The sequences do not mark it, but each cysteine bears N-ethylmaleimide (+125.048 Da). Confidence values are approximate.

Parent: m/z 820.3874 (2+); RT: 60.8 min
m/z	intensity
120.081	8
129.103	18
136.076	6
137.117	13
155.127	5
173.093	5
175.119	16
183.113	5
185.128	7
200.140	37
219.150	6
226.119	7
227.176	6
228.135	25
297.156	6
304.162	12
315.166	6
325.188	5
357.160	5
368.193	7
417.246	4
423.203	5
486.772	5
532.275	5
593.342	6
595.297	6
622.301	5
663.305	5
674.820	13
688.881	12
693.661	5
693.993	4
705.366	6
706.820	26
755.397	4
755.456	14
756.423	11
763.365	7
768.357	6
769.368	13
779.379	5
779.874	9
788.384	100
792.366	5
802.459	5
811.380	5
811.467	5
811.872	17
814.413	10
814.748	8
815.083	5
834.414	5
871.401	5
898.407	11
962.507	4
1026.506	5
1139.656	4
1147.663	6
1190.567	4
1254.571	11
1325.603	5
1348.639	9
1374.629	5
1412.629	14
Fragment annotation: 120.081 = imm(F); 175.119 = y1; 200.140 = a2; 228.135 = b2; 297.156 = b3-H2O; 315.166 = b3; 368.193 = b4-H2O; 423.203 = y3; 622.301 = y5; 663.305 = y10²⁺; 674.820 = y11-CH4SO²⁺; 705.366 = y6-CH4SO; 706.820 = y11²⁺; 763.365 = y12²⁺; 769.368 = y6; 788.384 = parent-CH4SO²⁺; 811.380 = parent-H2O²⁺; 811.872 = parent-NH3²⁺; 834.414 = y7-CH4SO; 871.401 = b7; 898.407 = y7; 962.507 = y8-CH4SO; 1026.506 = y8; 1190.567 = y9-CH4SO; 1254.571 = y9; 1325.603 = y10; 1348.639 = y11-CH4SO; 1412.629 = y11
Interpretation: NISACKEFAQTM(+15.99)R - 0.99
Theoretical neutral mass: 1638.7494 Da; Error: +6.6 ppm; Explained intensity: 61%; Bond coverage: 10 of 12; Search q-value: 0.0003; Protein match: T-complex protein 1 subunit theta (CCT8, Q7K3J0); Observed mass: 1638.760 Da; Stretches of unproven order: A9-Q10, T11-M12

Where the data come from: Taxonomy: Drosophila melanogaster. Sample conditions: strain: S2R+; material: cells; silac mix: Hakai knockdown (heavy) vs lacZ control knockdown (light), forward. Proteolytic enzyme: trypsin. Fragment spectra were generated by HCD and measured on Q Exactive Plus.